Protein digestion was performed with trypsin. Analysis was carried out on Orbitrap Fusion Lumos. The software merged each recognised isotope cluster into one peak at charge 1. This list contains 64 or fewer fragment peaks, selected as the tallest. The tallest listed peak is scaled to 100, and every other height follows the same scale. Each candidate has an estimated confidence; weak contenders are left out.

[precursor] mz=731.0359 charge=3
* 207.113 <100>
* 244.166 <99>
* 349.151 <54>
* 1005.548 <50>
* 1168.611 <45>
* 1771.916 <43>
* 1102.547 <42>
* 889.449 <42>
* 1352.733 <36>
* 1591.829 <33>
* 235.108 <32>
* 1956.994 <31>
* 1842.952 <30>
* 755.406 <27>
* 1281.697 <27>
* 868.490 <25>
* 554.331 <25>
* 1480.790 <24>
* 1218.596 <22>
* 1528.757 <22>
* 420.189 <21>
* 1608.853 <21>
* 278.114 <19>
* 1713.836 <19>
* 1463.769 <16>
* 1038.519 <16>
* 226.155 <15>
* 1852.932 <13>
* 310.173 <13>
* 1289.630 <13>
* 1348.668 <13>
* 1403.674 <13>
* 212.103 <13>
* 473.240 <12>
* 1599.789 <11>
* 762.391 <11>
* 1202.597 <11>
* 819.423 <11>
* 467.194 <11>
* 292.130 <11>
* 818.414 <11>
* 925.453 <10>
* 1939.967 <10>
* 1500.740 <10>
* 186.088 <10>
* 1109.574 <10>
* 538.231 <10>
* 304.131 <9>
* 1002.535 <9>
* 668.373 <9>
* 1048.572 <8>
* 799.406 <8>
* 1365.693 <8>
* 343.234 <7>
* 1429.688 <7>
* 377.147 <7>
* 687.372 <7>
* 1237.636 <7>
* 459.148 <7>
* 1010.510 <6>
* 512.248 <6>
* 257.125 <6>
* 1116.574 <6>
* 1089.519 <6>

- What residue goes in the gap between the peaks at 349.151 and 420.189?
  Measured gap 71.038 versus residue mass 71.037: a match to alanine (A).

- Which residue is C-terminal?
  Lysine (K).

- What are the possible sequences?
  1. AYNAYQQALYHLSNPNVPK, 0.99

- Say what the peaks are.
  - a2, 207.113
- y2, 244.166
- b3, 349.151
- y9, 1005.548
- y10, 1168.611
- y15, 1771.916
- y12, 1352.733
- y14-NH3, 1591.829
- b2, 235.108
- y17, 1956.994
- y16, 1842.952
- y7, 755.406
- y11, 1281.697
- y8, 868.490
- y5, 554.331
- y13, 1480.790
- b4, 420.189
- y14, 1608.853
- YN internal, 278.114
- y13-NH3, 1463.769
- y2-H2O, 226.155
- NP internal, 212.103
- YQ internal, 292.130
- y17-NH3, 1939.967
- NA internal, 186.088
- y6, 668.373
- y3, 343.234
- QQ internal, 257.125

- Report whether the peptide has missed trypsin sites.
  Missed sites: 0.